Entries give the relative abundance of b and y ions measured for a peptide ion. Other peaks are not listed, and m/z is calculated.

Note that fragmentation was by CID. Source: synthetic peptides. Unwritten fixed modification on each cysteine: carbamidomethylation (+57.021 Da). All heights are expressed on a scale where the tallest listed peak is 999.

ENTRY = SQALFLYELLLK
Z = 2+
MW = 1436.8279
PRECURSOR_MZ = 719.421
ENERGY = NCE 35
"m/z","Abund","assignment"
"216.098","110","b2"
"260.197","120","y2"
"287.135","260","b3"
"373.281","160","y3"
"400.219","180","b4"
"486.365","160","y4"
"519.815","20","y8^2"
"547.287","170","b5"
"611.876","30","y10^2"
"615.408","360","y5"
"660.372","200","b6"
"675.905","20","y11^2"
"778.471","430","y6"
"823.435","140","b7"
"891.555","460","y7"
"952.477","100","b8"
"1038.623","999","y8"
"1065.562","230","b9"
"1151.708","340","y9"
"1178.646","350","b10"
"1222.745","529","y10"
"1291.730","230","b11"

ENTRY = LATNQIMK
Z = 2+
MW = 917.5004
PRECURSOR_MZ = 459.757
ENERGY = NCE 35
"m/z","Abund","assignment"
"147.113","95","y1"
"185.128","190","b2"
"278.153","95","y2"
"367.697","143","y6^2"
"633.339","95","y5"
"641.362","48","b6"
"734.387","999","y6"
"772.402","143","b7"
"805.424","95","y7"

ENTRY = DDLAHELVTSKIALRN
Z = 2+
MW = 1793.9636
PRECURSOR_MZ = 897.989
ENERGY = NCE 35
"m/z","Abund","assignment"
"289.162","30","y2"
"344.145","40","b3"
"402.246","50","y3"
"415.182","20","b4"
"473.283","200","y4"
"497.746","10","b9^2"
"541.262","20","b10^2"
"552.241","240","b5"
"557.851","20","y10^2"
"586.367","210","y5"
"622.372","50","y11^2"
"681.284","509","b6"
"690.902","609","y12^2"
"697.370","60","b13^2"
"714.462","180","y6"
"726.420","290","y13^2"
"753.912","30","b14^2"
"782.962","999","y14^2"
"794.368","519","b7"
"801.494","320","y7"
"831.962","849","b15^2"
"840.476","899","y15^2"
"902.542","300","y8"
"994.484","120","b9"
"1001.610","619","y9"
"1081.516","50","b10"
"1114.694","749","y10"
"1209.611","110","b11"
"1243.737","559","y11"
"1322.695","70","b12"
"1380.796","180","y12"
"1393.732","60","b13"
"1451.833","30","y13"
"1506.816","80","b14"

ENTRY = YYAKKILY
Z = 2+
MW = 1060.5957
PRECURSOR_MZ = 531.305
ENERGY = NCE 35
"m/z","Abund","assignment"
"182.081","203","y1"
"268.676","29","y4^2"
"295.165","145","y2"
"327.134","420","b2"
"332.723","14","y5^2"
"368.242","130","y6^2"
"384.226","29","b6^2"
"398.171","101","b3"
"408.249","87","y3"
"440.768","927","b7^2"
"449.773","463","y7^2"
"526.266","14","b4"
"536.344","43","y4"
"654.361","87","b5"
"664.439","203","y5"
"735.476","999","y6"
"767.445","174","b6"
"880.529","362","b7"
"898.540","87","y7"